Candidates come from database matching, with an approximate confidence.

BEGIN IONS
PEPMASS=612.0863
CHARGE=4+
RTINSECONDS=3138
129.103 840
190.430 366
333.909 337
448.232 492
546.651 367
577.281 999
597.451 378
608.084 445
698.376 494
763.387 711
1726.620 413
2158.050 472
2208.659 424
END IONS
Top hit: VREIAELKMKDLNAASVEAAMR
Assignment confidence: tentative, 60%
Neutral mass: 2444.316 Da
Identified fragments:
mz,ion
448.23,y4
577.28,y5
763.39,y7
698.38,b6

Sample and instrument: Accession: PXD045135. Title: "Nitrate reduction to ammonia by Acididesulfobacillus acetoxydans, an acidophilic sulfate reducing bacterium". In terms of species, the sample is from Acididesulfobacillus acetoxydans. Recorded for this sample: strain: DSM 29876; material: cells; medium: anoxic basal medium with glycerol and yeast extract; time: mid-exponential phase; treatment: sulfate as electron acceptor (20 mM sulfate). Proteins were cut into peptides with trypsin. Fragment spectra were generated by HCD and measured on Orbitrap Exploris 480.